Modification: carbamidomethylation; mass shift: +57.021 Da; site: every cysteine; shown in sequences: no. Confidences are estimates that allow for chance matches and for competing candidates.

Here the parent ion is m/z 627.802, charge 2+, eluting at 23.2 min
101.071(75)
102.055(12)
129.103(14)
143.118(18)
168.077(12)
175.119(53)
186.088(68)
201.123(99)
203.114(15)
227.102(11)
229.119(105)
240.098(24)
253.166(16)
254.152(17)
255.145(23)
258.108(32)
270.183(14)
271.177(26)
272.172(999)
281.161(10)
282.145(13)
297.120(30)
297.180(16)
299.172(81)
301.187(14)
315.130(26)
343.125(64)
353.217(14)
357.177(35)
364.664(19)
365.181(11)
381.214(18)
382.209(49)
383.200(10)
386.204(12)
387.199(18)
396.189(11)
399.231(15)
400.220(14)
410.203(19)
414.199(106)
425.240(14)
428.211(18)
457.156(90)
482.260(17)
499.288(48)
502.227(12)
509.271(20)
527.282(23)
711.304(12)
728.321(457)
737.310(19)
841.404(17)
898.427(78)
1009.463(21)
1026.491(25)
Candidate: VEQGIPEDDPR
Confidence: 0.99
Chemical formula: C52H83N15O21
Backbone bonds with an ion: 8 of 10
Organism: Frankia alni
Identified fragments:
101.071(75) [immonium Q]
102.055(12) [immonium E]
129.103(14) [?]
143.118(18) [?]
168.077(12) [?]
175.119(53) [y1]
186.088(68) [internal QG]
201.123(99) [a2]
203.114(15) [?]
227.102(11) [internal PE]
229.119(105) [b2]
240.098(24) [internal EQ-H2O]
253.166(16) [?]
254.152(17) [?]
255.145(23) [y2-NH3]
258.108(32) [internal EQ]
270.183(14) [?]
271.177(26) [?]
272.172(999) [y2]
281.161(10) [?]
282.145(13) [?]
297.120(30) [internal EQG-H2O]
297.180(16) [?]
299.172(81) [internal QGI]
301.187(14) [?]
315.130(26) [internal EQG]
343.125(64) [?]
353.217(14) [?]
357.177(35) [b3]
364.664(19) [y6++]
365.181(11) [?]
381.214(18) [?]
382.209(49) [?]
383.200(10) [?]
386.204(12) [a4]
387.199(18) [y3]
396.189(11) [b4-H2O]
399.231(15) [?]
400.220(14) [?]
410.203(19) [?]
414.199(106) [b4]
425.240(14) [?]
428.211(18) [internal EQGI]
457.156(90) [internal PEDD]
482.260(17) [?]
499.288(48) [a5]
502.227(12) [y4]
509.271(20) [b5-H2O]
527.282(23) [b5]
711.304(12) [?]
728.321(457) [y6]
737.310(19) [?]
841.404(17) [y7]
898.427(78) [y8]
1009.463(21) [y9-NH3]
1026.491(25) [y9]

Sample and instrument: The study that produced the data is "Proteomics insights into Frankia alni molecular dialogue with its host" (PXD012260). Sampled organism(s): Frankia alni ACN14a. Experimental condition: strain: ACN14a. Proteins were cut into peptides with trypsin. Measured on Q Exactive.